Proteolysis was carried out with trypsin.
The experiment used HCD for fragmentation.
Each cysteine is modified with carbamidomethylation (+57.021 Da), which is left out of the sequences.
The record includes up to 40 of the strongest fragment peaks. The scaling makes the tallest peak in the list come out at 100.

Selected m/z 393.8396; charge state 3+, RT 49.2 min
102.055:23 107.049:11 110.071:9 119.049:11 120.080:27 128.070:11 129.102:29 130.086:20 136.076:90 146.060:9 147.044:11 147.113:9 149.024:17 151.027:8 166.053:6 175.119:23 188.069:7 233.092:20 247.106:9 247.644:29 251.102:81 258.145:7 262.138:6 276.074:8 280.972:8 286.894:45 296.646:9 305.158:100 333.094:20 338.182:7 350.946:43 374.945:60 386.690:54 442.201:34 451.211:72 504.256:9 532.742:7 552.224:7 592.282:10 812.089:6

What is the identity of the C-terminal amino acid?
Arginine (R).

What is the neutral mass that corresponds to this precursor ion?
M = (m/z − 1.00728) × 3 = 1178.497 Da.

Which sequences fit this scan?
DYEYN(+0.98)RYR, confident, 99%

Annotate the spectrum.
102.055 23 immonium E
107.049 11 ?
110.071 9 ?
119.049 11 ?
120.080 27 ?
128.070 11 ?
129.102 29 ?
130.086 20 ?
136.076 90 immonium Y
146.060 9 ?
147.044 11 ?
147.113 9 ?
149.024 17 ?
151.027 8 ?
166.053 6 ?
175.119 23 y1
188.069 7 ?
233.092 20 ?
247.106 9 ?
247.644 29 y3++
251.102 81 a2
258.145 7 ?
262.138 6 ?
276.074 8 ?
280.972 8 ?
286.894 45 ?
296.646 9 y4-NH3++
305.158 100 y4++
333.094 20 ?
338.182 7 y2
350.946 43 ?
374.945 60 ?
386.690 54 y5++
442.201 34 y6-H2O++
451.211 72 y6++
504.256 9 ?
532.742 7 y7++
552.224 7 ?
592.282 10 y4-NH3
812.089 6 ?

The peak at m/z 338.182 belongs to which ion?
What appears at m/z 338.182 is y2, namely the last 2 residues (YR), charge 1+.

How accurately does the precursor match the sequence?
The m/z should be 393.8404 in theory, so the error is -1.9 ppm.

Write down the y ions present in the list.
y1, y2, y3, y4, y5, y6 and y7.

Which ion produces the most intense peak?
The annotation at m/z 305.158 is y4++, which stands for the last 4 residues (NRYR), charge 2+.